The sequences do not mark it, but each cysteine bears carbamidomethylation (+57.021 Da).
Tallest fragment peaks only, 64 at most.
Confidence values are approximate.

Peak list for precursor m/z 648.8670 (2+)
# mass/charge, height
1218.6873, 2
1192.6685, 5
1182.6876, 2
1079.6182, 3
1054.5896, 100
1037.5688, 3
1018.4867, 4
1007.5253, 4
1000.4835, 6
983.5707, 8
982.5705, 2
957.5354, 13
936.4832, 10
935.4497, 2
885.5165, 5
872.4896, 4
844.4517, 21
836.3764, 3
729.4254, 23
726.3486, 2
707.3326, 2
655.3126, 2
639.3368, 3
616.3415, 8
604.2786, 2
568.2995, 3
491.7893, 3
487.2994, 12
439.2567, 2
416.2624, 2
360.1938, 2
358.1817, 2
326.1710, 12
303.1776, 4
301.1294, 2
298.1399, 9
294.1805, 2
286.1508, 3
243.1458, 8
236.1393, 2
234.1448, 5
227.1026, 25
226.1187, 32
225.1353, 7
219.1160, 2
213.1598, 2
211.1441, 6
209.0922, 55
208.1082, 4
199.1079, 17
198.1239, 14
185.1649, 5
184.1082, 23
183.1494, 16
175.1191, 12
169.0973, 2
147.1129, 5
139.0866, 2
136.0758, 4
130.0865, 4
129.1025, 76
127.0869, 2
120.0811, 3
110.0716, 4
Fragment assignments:
* 175.1191 = y1+ +R
* 303.1776 = y2+ +Q
* 416.2624 = y3+ +L
* 487.2994 = y4+ +A
* 616.3415 = y5+ +E
* 729.4254 = y6+ +L
* 844.4517 = y7+ +D
* 957.5354 = y8+ +L
* 1054.5896 = y9+ +P
* 1182.6876 = y10+ +K
* 243.1458 = b2+ +NK
* 286.1508 = y2-NH3+
* 1037.5688 = y9-NH3+
* 225.1353 = b2-H2O+
* 226.1187 = b2-NH3+
* 326.1710 = PLD internal
* 439.2567 = PLDL internal
* 568.2995 = PLDLE internal
* 639.3368 = PLDLEA internal
Peptide call: NKPLDLEALQR
Certainty: firm
Calculated mass: 1295.7197 Da
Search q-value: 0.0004
Measured neutral mass: 1295.719 Da

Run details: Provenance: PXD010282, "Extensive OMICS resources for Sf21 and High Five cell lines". The study covers Spodoptera frugiperda and Trichoplusia ni. The peptides result from digestion with trypsin. Processing: isotope clusters collapsed and converted to charge 1; other peaks left as measured.